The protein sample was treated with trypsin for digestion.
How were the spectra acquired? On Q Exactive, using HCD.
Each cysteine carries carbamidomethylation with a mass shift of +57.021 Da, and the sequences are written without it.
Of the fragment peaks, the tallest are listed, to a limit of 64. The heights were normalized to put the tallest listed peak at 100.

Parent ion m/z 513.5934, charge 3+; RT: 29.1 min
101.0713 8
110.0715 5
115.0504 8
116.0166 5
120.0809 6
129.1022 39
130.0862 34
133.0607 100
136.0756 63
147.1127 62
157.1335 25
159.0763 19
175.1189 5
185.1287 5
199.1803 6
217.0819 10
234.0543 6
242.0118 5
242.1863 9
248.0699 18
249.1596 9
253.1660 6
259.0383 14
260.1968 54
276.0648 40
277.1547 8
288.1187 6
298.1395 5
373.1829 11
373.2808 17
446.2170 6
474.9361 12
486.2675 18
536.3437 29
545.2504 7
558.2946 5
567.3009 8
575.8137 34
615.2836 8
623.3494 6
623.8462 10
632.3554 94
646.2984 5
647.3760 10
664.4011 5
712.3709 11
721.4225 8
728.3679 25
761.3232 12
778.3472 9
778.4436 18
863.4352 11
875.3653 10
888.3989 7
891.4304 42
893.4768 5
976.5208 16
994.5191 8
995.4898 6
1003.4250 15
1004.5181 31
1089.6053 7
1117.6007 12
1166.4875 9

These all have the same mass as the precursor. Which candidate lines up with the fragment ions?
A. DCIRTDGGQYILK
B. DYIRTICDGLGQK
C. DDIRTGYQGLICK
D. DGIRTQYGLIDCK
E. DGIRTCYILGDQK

Answer: A (DCIRTDGGQYILK). Matched ions (b and y): 19 for A, 2 for B, 2 for C, 6 for D and 2 for E.

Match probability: 99%
Ion assignments:
mz,ion
101.07,imm Q
115.05,int. GG
129.10,y1-H2O
130.09,y1-NH3
136.08,imm Y
147.11,y1
217.08,int. TD
242.19,y2-H2O
248.07,a2
249.16,int. YI-CO
260.20,y2
276.06,b2
277.15,int. YI
373.18,int. RTD
373.28,y3
486.27,int. IRTD
536.34,y4
545.25,b4
567.30,y10-NH3 2+
575.81,y10 2+
623.35,y11-H2O 2+
623.85,y11-NH3 2+
632.36,y11 2+
646.30,b5
647.38,y5-NH3
664.40,y5
712.37,y12 2+
721.42,y6
761.32,b6
778.44,y7
875.37,b8
893.48,y8
994.52,y9
1003.43,b9
1166.49,b10